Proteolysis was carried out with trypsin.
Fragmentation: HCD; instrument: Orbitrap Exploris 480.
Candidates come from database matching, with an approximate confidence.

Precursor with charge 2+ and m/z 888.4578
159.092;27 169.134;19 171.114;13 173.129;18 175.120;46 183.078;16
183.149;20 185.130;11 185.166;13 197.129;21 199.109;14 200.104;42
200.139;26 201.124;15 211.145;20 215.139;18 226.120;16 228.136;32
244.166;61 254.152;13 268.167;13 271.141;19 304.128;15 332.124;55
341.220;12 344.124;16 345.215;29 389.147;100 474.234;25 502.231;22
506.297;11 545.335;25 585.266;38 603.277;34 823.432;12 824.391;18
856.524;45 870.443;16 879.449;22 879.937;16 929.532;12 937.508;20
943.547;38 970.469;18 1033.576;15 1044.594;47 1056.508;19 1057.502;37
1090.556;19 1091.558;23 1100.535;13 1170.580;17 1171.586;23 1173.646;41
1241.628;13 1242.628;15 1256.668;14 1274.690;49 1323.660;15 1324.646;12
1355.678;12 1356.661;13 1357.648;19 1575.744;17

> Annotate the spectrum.
y2 at 244.166, y3 at 345.215, y5 at 545.335, y8 at 856.524, y9 at 943.547, y10 at 1044.594, y11 at 1173.646, y12 at 1274.690, b3 at 332.124, b4 at 389.147, b5 at 502.231, b6 at 603.277, y12-18 at 1256.668, b6-18 at 585.266, a3 at 304.128, a5 at 474.234, precursor-18(2+) at 879.449, precursor-17(2+) at 879.937, internal-GL at 171.114, internal-IS-28 at 173.129, internal-LT-18 at 197.129, internal-PT at 199.109, internal-IS at 201.124, internal-LT at 215.139

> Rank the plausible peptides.
[Gln->pyro-Glu]-QGYGLTETSPTISLTPK
Est. probability: 0.99

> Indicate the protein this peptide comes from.
Luciferin 4-monooxygenase (101747041, A0A8R1WI92), residues 361 to 377.